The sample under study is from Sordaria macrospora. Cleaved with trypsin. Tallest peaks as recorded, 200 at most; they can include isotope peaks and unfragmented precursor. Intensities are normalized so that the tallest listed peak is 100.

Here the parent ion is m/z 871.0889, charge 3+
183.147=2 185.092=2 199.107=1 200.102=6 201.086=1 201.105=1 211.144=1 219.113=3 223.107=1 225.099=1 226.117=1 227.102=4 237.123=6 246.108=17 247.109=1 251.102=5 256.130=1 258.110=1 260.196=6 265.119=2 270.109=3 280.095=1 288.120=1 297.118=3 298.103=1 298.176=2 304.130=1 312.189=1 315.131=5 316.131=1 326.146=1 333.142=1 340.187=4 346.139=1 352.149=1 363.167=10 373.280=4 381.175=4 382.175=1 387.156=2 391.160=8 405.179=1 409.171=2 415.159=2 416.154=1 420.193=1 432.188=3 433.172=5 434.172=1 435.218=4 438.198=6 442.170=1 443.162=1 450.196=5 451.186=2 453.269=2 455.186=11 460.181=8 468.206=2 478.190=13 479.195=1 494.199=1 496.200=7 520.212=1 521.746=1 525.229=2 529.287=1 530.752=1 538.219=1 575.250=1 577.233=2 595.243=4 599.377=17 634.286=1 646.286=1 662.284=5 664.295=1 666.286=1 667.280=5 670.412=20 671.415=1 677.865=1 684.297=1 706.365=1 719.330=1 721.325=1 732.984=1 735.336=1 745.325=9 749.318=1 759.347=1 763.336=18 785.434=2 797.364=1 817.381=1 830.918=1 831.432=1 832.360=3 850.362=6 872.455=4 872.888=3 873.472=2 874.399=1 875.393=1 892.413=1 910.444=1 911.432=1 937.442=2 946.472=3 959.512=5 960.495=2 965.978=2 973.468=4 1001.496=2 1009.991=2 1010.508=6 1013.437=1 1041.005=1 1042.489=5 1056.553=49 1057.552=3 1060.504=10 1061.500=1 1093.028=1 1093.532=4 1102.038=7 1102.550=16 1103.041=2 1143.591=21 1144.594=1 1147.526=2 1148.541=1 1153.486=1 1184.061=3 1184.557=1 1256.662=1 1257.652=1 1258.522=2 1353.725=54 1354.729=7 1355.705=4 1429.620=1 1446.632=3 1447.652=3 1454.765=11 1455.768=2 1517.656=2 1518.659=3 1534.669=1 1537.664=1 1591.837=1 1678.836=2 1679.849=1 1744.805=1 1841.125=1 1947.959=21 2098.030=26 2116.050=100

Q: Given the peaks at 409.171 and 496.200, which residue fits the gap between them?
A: Subtraction gives 87.029, which matches the residue mass of serine (S) (87.032).

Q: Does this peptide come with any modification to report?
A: No, none to report.

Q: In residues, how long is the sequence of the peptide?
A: The peptide is 26 residues long.

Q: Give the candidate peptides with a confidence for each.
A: {"SGTYSPAGPDSHTPLSPSSDAPEILK": "secure, 99%"}

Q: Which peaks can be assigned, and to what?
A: y2 (260.196); y3 (373.280); y5 (599.377); y6 (670.412); y7 (785.434); y9 (959.512); y10 (1056.553); y11 (1143.591); y12 (1256.662); y13 (1353.725); y14 (1454.765); y15 (1591.837); y16 (1678.836); y19 (1947.959); y20++ (1009.991); y21 (2116.050); y22++ (1102.038); b3 (246.108); b4 (409.171); b5 (496.200); b7 (664.295); b8 (721.325); b13 (1258.522); y16-H2O++ (830.918); y16-NH3++ (831.432); y18-NH3++ (937.442); y19-NH3++ (965.978); y20-NH3++ (1001.496); y21-H2O (2098.030); y22-H2O++ (1093.028); y22-NH3++ (1093.532); b4-H2O (391.160); b5-H2O (478.190); b6-H2O (575.250); b7-H2O (646.286); b16-H2O (1537.664); a4 (381.175); a5 (468.206); int(PL-CO) (183.147); int(SP) (185.092); int(TP) (199.107); int(PL) (211.144); int(YS-CO) (223.107); int(SH) (225.099); int(PAG) (226.117); int(PE) (227.102); int(TY-CO) (237.123); int(TY-H2O) (247.109); int(YS) (251.102); int(SPA) (256.130); int(TY) (265.119); int(GPD) (270.109); int(PLS) (298.176); int(TPL) (312.189); int(SHT) (326.146); int(PEI) (340.187); int(TYS) (352.149); int(PAGPD) (438.198); int(PEIL) (453.269); int(PAGPDS) (525.229); a4 isotope (382.175); b5-H2O isotope (479.195); y6 isotope (671.415); y10 isotope (1057.552); y11 isotope (1144.594); y13 isotope (1354.729); y14 isotope (1455.768); y16 isotope (1679.849)